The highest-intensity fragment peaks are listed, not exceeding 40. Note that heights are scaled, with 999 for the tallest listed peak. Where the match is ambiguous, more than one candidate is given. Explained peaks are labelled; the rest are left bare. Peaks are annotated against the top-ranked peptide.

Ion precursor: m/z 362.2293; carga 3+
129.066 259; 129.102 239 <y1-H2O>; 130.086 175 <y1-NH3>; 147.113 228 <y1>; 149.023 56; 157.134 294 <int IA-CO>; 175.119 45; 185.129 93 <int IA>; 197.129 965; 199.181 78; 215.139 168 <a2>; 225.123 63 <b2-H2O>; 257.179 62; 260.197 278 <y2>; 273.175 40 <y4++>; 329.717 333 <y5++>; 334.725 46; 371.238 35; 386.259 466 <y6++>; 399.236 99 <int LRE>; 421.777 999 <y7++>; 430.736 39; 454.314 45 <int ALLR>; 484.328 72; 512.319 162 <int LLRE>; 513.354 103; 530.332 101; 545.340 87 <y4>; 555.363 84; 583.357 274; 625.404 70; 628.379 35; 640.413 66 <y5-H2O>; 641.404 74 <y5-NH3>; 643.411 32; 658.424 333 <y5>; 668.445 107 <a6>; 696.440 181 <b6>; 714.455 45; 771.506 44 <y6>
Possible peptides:
1) EIALLRELK - 99%
Modified residues: none
Chemical formula: C49H89N13O14
Cleavages seen: 7 of 8

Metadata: Organism: Homo sapiens. Proteins were proteolysed with trypsin. Fragmentation type: HCD.